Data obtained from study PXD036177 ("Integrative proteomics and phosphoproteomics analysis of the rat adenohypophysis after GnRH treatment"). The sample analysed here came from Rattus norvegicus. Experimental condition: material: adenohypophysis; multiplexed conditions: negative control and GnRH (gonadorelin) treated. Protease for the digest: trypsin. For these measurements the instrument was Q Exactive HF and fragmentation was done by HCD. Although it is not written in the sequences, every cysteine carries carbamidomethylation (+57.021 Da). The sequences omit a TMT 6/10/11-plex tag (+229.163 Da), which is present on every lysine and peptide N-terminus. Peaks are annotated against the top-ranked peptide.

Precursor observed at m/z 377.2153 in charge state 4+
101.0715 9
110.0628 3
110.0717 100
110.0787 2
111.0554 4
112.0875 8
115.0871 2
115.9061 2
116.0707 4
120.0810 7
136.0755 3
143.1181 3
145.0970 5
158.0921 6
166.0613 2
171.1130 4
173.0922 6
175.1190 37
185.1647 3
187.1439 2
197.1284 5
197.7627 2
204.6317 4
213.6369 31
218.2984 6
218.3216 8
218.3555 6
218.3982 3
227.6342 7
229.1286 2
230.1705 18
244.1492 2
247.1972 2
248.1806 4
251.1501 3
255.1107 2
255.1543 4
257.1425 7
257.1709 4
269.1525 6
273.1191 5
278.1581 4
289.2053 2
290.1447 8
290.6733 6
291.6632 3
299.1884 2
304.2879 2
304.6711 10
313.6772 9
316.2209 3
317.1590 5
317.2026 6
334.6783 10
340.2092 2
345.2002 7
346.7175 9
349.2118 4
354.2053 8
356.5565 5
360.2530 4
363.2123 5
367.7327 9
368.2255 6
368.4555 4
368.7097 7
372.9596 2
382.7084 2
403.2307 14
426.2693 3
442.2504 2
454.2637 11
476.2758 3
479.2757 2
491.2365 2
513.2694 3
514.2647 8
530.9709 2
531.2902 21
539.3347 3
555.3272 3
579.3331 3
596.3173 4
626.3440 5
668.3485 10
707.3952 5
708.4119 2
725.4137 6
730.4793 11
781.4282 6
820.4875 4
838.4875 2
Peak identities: 175.1190 (y1), 290.1447 (y2), 403.2307 (y3), 531.2902 (y4), 668.3485 (y5), 334.6783 (y5^2), 781.4282 (y6), 476.2758 (y8^2), 317.2026 (b1), 454.2637 (b2), 227.6342 (b2^2), 278.1581 (b3^2), 626.3440 (b4), 313.6772 (b4^2), 725.4137 (b5), 363.2123 (b5^2), 158.0921 (y1-17), 273.1191 (y2-17), 514.2647 (y4-17), 257.1425 (y4-18^2), 382.7084 (y6-17^2), 269.1525 (b3-18^2), 304.6711 (b4-18^2), 354.2053 (b5-18^2), 820.4875 (b6-18), 479.2757 (b7-18^2), 289.2053 (a1), 426.2693 (a2), 372.9596 (p-17^4), 143.1181 (internal AV-28), 145.0970 (internal TA-28), 171.1130 (internal AV), 173.0922 (internal TA), 251.1501 (internal IH), 101.0715 (imm. Q), 110.0717 (imm. H), 112.0875 (imm. R-17), 230.1705 (intact tag)
Possible identities:
  SHTAVIHQLDR (99%)
Molecular formula: C62[13C]4H109N20[15N]O19
Theoretical neutral mass: 1504.8313 Da
Intensity explained: 62%
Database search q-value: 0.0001
Residues whose order the peaks leave open: none